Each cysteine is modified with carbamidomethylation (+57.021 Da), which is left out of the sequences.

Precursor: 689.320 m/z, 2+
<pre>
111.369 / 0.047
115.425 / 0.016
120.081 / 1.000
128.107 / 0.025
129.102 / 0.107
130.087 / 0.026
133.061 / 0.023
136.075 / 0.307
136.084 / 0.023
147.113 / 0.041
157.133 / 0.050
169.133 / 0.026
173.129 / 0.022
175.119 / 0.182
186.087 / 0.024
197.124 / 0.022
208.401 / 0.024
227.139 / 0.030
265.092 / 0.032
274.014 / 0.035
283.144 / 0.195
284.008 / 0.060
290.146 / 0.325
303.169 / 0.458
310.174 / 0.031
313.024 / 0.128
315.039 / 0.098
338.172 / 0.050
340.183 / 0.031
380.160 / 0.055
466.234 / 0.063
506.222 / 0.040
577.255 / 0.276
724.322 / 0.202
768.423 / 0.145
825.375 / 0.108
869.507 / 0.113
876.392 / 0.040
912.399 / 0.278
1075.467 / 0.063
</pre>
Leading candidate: (+42.01)-LFYSTFATDDR
Reliability: confident, 99%
Mods: acetylation on the N-terminus
Theoretical neutral mass: 1376.6248 Da
Backbone bonds with an ion: 8 of 10
From protein: Enoyl-CoA hydratase, mitochondrial (ECHS1, P30084)
Species: Homo sapiens
Fragment assignments:
120.08 → imm. F
128.11 → a1
136.08 → imm. Y
175.12 → y1
290.15 → y2
303.17 → b2
466.23 → b3
506.22 → y4
577.26 → y5
724.32 → y6
825.38 → y7
912.40 → y8
1075.47 → y9

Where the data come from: Organism(s): Homo sapiens. Protease: trypsin. The method of fragmentation was HCD.